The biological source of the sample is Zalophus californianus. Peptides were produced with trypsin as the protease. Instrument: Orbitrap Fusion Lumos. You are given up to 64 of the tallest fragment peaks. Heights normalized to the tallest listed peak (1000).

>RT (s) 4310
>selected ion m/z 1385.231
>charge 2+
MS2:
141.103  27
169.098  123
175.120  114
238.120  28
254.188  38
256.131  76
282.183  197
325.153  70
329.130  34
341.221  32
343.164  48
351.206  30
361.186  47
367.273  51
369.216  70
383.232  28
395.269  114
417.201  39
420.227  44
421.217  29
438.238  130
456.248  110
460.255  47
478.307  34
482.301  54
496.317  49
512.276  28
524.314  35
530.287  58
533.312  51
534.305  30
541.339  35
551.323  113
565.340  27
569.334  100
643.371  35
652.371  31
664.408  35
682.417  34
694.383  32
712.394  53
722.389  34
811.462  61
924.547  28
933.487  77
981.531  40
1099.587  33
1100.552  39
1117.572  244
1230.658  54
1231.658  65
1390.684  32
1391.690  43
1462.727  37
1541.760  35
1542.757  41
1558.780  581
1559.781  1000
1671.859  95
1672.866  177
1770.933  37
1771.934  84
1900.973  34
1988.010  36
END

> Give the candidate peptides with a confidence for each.
LSSPAIITSEVIPAC(cam)LPSPNYVVADR (confidence 0.99)

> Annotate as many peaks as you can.
- 175.120: y1
- 238.120: SPA-H2O internal
- 256.131: SPA internal
- 282.183: PAI internal
- 329.130: PAC(cam) internal
- 343.164: SSPA internal
- 361.186: y3
- 369.216: SPAI internal
- 395.269: PAII internal
- 417.201: TSEV internal
- 438.238: b5-H2O
- 456.248: b5
- 460.255: y4
- 496.317: PAIIT internal
- 541.339: a6
- 551.323: b6-H2O
- 569.334: b6
- 664.408: b7-H2O
- 682.417: b7
- 722.389: y6
- 933.487: y8
- 981.531: b10-H2O
- 1100.552: y10-NH3
- 1117.572: y10
- 1230.658: y11
- 1231.658: y11 13C
- 1390.684: y12
- 1391.690: y12 13C
- 1541.760: y14-NH3
- 1542.757: y14-NH3 13C
- 1558.780: y14
- 1559.781: y14 13C
- 1671.859: y15
- 1672.866: y15 13C
- 1770.933: y16

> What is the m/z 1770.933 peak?
The ion at m/z 1770.933 is y16, corresponding to the last 16 residues (VIPACLPSPNYVVADR), charge 1+.

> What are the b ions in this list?
b5, b6 and b7.

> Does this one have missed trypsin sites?
The peptide contains none.